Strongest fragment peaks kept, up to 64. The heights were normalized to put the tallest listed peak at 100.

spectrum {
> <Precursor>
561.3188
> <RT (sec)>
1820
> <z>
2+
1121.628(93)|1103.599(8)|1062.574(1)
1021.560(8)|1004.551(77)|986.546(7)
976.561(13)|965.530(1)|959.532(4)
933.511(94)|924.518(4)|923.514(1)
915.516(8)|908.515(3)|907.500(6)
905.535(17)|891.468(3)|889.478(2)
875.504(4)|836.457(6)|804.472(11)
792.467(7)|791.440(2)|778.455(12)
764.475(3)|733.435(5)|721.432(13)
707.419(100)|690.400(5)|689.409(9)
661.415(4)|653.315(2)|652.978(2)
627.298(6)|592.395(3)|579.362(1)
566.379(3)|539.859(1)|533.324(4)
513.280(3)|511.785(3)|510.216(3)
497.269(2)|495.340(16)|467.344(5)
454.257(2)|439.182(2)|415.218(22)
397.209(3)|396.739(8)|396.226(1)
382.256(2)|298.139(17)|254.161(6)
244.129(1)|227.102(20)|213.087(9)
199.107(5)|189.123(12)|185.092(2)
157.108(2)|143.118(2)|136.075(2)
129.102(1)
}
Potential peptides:
1. RPKIPDPEAV (99%)
Elemental formula: C50H84N14O15
Calculated monoisotopic mass: 1120.6241 Da
Share of listed intensity explained: 76%
Backbone bonds with an ion: 9 of 9
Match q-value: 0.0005
Measured neutral mass: 1120.623 Da
Order not fixed by the main ion series: none
Matched peaks: 185.092: int(PD-CO) | 189.123: y2+ | 199.107: int(PE-CO) | 213.087: int(PD) | 227.102: int(PE) | 254.161: b2+ | 298.139: int(PEA) | 382.256: b3+ | 397.209: y4-H2O+ | 415.218: y4+ | 439.182: int(PDPE) | 467.344: a4+ | 495.340: b4+ | 510.216: int(PDPEA) | 592.395: b5+ | 627.298: y6+ | 689.409: b6-H2O+ | 707.419: b6+ | 804.472: b7+ | 933.511: b8+ | 965.530: y9+ | 976.561: a9+ | 986.546: b9-H2O+ | 1004.551: b9+ | 1121.628: prec+

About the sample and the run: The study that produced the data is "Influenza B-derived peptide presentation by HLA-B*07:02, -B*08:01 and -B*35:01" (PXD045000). This sample is of Homo sapiens origin. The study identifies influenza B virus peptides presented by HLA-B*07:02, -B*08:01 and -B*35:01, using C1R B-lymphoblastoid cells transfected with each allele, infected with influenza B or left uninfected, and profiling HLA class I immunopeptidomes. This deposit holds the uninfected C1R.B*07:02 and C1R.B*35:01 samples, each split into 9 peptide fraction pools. Recorded for this sample: strain: C1R.B*07:02; material: B-lymphoblastoid cells; genotype: transfected with HLA-B*07:02; treatment: uninfected; extract: HLA class I peptides immunopurified with W6/32 antibody; fraction: pool 3. Protease: none. MS instrument: Q Exactive.